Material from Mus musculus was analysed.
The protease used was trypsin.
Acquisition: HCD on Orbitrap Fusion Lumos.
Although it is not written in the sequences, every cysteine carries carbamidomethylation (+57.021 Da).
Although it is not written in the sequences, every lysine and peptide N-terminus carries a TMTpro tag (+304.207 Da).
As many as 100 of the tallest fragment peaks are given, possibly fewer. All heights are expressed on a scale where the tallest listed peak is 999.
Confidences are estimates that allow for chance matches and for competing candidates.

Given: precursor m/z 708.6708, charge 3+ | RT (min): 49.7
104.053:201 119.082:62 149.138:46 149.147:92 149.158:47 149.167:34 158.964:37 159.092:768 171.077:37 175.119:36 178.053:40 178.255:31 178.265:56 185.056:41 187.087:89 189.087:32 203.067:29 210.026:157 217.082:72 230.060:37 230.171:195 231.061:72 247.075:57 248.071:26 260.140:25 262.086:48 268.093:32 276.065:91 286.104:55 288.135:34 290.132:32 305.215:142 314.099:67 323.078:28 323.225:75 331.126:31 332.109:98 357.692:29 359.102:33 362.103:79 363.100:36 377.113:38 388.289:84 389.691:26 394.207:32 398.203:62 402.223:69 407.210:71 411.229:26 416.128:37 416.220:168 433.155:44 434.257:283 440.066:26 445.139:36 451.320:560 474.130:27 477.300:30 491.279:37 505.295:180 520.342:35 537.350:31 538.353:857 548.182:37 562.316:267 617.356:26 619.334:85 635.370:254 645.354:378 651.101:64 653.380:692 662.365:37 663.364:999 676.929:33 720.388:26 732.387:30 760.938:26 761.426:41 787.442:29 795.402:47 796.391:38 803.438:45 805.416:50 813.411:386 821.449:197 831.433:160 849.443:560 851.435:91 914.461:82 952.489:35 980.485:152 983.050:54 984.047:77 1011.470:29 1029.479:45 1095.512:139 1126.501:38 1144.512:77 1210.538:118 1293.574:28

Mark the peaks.
y1 451.320
y2 538.353
y3 653.380
y4 813.411
y4(2+) 407.210
y5 914.461
y6 1029.479
y7 1144.512
b1 434.257
b2 505.295
b3 562.316
b4 663.364
b5 849.443
b6 980.485
b7 1095.512
b8 1210.538
y2-18 520.342
y3-18 635.370
y4-18 795.402
y4-17 796.391
y4-18(2+) 398.203
y6-18 1011.470
y7-18 1126.501
b4-18 645.354
b5-18 831.433
b9-18 1293.574
a2 477.300
a5 821.449
a6 952.489
DS-18 internal 185.056
DT-28 internal 189.087
DS internal 203.067
DT internal 217.082
DD internal 231.061
MD internal 247.075
CD-28 internal 248.071
TW-28 internal 260.140
TC internal 262.086
CD internal 276.065
TW internal 288.135
DDT-18 internal 314.099
DDT internal 332.109
DTC-18 internal 359.102
MDD internal 362.103
CDS internal 363.100
DTC internal 377.113
WMD internal 433.155
WMDD internal 548.182
imm. M 104.053
imm. W 159.092
tag ion 305.215

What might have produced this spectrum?
EAGTWMDDTCDSK
Conf.: almost certain, 99%

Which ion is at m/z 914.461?
The signal at m/z 914.461 corresponds to y5, namely the last 5 residues (TCDSK), charge 1+.

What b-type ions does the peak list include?
b1, b2, b3, b4, b5, b6, b7 and b8.

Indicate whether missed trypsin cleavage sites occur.
Missed sites: 0.